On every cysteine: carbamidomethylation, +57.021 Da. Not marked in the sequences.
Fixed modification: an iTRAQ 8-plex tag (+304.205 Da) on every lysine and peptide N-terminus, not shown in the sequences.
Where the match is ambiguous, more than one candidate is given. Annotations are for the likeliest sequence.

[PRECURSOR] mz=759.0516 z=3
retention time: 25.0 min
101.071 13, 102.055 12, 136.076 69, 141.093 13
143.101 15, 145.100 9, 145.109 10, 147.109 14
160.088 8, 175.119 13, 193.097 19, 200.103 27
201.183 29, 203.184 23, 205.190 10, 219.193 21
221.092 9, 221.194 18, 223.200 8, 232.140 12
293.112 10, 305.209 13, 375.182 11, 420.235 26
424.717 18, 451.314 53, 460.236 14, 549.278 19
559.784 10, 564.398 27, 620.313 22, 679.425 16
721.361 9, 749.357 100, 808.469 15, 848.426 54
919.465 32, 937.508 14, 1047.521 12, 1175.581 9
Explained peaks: imm. Q = 101.071, imm. E = 102.055, imm. Y = 136.076, int(GY-CO) = 193.097, int(AQ) = 200.103, int(GY) = 221.092, int(YE) = 293.112, whole tag = 305.209, b1 = 420.235, y1 = 451.314, b2 = 549.278, y2 = 564.398, b3 = 620.313, y3 = 679.425, a4 = 721.361, b4 = 749.357, y4 = 808.469, b5 = 848.426, b6 = 919.465, y5 = 937.508, b7 = 1047.521, b9 = 1175.581
Proposed sequence: DEAEVAQAGYEEDLK - confident
Mods: only the fixed ones | Theoretical neutral mass: 2274.1477 Da | Share of listed intensity explained: 70% | Cleavages seen: 13 of 14 | Protein match: DUF1816 domain-containing protein (MAE_28390, B0JJL9) | Organism: Microcystis aeruginosa | Precursor neutral mass: 2274.133 Da | Residues the ladder does not order: A8-G9

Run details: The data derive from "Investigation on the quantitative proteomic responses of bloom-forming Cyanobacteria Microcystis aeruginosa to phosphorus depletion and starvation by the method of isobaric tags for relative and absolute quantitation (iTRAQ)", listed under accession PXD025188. Organism: Microcystis aeruginosa. Sample details: strain: FACHB-905; material: cells; medium: BG-11 with varied phosphorus; time: 7 days; mixed conditions: phosphorus 5.4 mg/L (2 replicates), 0.054 mg/L (3 replicates), 0 mg/L (3 replicates); fraction: SCX fraction 5. Enzymatic digestion was performed using trypsin. Setup: Q Exactive HF, HCD.